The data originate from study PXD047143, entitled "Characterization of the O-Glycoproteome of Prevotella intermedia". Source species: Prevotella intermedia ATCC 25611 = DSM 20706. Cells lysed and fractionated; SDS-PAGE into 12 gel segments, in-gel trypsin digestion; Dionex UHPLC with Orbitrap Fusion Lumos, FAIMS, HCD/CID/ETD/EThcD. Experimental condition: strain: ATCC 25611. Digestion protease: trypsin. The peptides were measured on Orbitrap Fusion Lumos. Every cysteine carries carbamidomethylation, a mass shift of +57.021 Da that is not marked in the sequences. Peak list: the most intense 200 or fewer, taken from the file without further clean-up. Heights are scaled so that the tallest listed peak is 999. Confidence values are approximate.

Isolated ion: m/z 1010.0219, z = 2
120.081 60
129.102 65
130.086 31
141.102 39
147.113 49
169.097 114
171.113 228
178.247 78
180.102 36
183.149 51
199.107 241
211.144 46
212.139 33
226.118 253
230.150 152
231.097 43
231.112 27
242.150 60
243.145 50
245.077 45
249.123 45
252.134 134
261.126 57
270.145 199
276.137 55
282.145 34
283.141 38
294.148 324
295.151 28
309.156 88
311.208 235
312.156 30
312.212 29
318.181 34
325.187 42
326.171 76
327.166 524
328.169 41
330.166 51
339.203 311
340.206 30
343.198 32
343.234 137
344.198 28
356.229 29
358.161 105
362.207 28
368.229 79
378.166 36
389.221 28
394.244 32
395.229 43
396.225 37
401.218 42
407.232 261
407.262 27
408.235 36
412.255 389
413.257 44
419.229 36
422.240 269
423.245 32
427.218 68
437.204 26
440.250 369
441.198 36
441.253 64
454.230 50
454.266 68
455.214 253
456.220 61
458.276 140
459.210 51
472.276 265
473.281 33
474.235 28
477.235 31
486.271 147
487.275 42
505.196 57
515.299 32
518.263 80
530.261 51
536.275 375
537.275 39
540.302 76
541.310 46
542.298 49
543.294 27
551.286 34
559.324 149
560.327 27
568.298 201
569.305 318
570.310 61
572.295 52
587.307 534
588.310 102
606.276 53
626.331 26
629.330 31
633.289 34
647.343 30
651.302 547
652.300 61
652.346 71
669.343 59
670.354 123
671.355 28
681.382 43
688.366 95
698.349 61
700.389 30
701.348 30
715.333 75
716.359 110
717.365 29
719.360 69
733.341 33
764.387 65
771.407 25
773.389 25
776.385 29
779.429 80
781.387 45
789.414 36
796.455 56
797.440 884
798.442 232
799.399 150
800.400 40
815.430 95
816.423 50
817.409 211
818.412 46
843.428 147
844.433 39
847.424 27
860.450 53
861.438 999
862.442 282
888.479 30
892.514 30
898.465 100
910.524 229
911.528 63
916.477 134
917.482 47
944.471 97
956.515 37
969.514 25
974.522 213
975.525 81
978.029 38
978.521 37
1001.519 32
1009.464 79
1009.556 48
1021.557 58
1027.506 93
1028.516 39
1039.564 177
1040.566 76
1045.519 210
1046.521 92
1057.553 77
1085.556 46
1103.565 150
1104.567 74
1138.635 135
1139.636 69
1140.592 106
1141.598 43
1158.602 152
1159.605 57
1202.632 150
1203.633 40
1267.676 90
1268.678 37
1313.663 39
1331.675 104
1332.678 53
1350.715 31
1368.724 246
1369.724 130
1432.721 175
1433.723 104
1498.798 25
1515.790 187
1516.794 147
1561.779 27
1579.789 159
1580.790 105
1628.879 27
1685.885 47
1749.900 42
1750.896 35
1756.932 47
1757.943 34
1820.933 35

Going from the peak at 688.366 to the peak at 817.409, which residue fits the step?
The gap amounts to 129.043; the matching residue is glutamate (E) at residue mass 129.043.

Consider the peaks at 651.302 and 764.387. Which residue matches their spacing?
The residue mass of leucine or isoleucine (L/I) is 113.084, which matches the gap of 113.085.

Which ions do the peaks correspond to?
147.113 y1 +K, 294.148 y2 +M[Oxidation], 407.232 y3 +I, 536.275 y4 +E, 651.302 y5 +N[Deamidated], 764.387 y6 +I, 861.438 y7 +P, 974.522 y8 +L, 1103.565 y9 +E, 1202.632 y10 +V, 1331.675 y11 +E, 1432.721 y12 +T, 1579.789 y13 +F, 1749.900 y15 +GL, 1820.933 y16 +A, 199.107 b2 +TP, 270.145 b3 +A, 327.166 b4 +G, 440.250 b5 +L, 688.366 b7 +FT, 817.409 b8 +E, 916.477 b9 +V, 1045.519 b10 +E, 1158.602 b11 +L, 129.102 y1-H2O, 130.086 y1-NH3, 230.150 y2-CH4SO, 276.137 y2-H2O, 343.234 y3-CH4SO, 389.221 y3-H2O, 472.276 y4-CH4SO, 518.263 y4-H2O, 587.307 y5-CH4SO, 633.289 y5-H2O, 700.389 y6-CH4SO, 797.440 y7-CH4SO, 843.428 y7-H2O, 910.524 y8-CH4SO, 956.515 y8-H2O, 1039.564 y9-CH4SO, 1085.556 y9-H2O, 1138.635 y10-CH4SO, 1267.676 y11-CH4SO, 1313.663 y11-H2O, 1368.724 y12-CH4SO, 1515.790 y13-CH4SO, 1561.779 y13-H2O, 781.387 y13-H2O²⁺, 1628.879 y14-CH4SO, 1756.932 y16-CH4SO, 252.134 b3-H2O, 309.156 b4-H2O, 422.240 b5-H2O, 569.305 b6-H2O, 670.354 b7-H2O, 799.399 b8-H2O, 898.465 b9-H2O, 1027.506 b10-H2O, 1140.592 b11-H2O, 171.113 a2, 242.150 a3, 412.255 a5, 789.414 a8, 888.479 a9, 141.102 internal-PA-CO, 169.097 internal-PA, 183.149 internal-LP-CO, 211.144 internal-LP, 226.118 internal-PAG, 231.097 internal-TE, 231.112 internal-FT-H2O, 245.077 internal-N[Deamidated]E, 249.123 internal-FT, 261.126 internal-IM[Oxidation], 312.156 internal-TEV-H2O, 318.181 internal-GLF, 326.171 internal-PIN[Deamidated], 330.166 internal-TEV, 339.203 internal-PAGL, 344.198 internal-LFT-H2O, 358.161 internal-EVE, 362.207 internal-LFT, 378.166 internal-FTE, 419.229 internal-GLFT, 455.214 internal-PIN[Deamidated]E, 459.210 internal-TEVE, 477.235 internal-FTEV, 486.271 internal-PAGLF, 505.196 internal-N[Deamidated]EIM[Oxidation], 568.298 internal-PIN[Deamidated]EI, 715.333 internal-PIN[Deamidated]EIM[Oxidation], 120.081 immonium F, 295.151 y2+i, 328.169 b4+i, 340.206 internal-PAGL+i, 408.235 y3+i, 413.257 a5+i, 423.245 b5-H2O+i, 441.253 b5+i, 456.220 internal-PIN[Deamidated]E+i, 473.281 y4-CH4SO+i, 487.275 internal-PAGLF+i, 537.275 y4+i, 570.310 b6-H2O+i, 588.310 y5-CH4SO+i, 652.300 y5+i, 671.355 b7-H2O+i, 798.442 y7-CH4SO+i, 800.400 b8-H2O+i, 818.412 b8+i, 844.433 y7-H2O+i, 862.442 y7+i, 911.528 y8-CH4SO+i, 917.482 b9+i, 975.525 y8+i, 1028.516 b10-H2O+i, 1040.566 y9-CH4SO+i, 1046.521 b10+i, 1104.567 y9+i, 1139.636 y10-CH4SO+i, 1141.598 b11-H2O+i, 1159.605 b11+i, 1203.633 y10+i, 1268.678 y11-CH4SO+i, 1332.678 y11+i, 1369.724 y12-CH4SO+i, 1433.723 y12+i, 1516.794 y13-CH4SO+i, 1580.790 y13+i, 1750.896 y15+i, 1757.943 y16-CH4SO+i

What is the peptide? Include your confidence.
#1 TPAGLFTEVELPIN[Deamidated]EIM[Oxidation]K | confident